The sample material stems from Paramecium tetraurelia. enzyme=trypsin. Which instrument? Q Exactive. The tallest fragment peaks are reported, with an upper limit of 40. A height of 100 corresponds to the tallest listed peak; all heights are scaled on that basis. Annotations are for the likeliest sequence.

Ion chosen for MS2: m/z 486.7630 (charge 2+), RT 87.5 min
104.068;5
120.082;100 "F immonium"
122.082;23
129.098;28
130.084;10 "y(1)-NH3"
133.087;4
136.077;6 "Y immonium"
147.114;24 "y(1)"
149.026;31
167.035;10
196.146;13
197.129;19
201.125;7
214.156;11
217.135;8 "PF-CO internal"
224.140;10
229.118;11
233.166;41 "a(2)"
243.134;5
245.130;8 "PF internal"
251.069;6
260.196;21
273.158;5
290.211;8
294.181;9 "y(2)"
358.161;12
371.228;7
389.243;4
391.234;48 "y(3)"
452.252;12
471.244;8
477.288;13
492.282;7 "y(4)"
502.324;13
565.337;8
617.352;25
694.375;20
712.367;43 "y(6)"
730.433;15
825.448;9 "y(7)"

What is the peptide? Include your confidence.
FLGYTPFK
How sure: 99%

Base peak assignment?
The peak at m/z 120.082 is the ion F immonium, which here means the immonium ion of phenylalanine.

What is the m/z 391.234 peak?
For m/z 391.234, the assignment is y(3): the last 3 residues (PFK), charge 1+.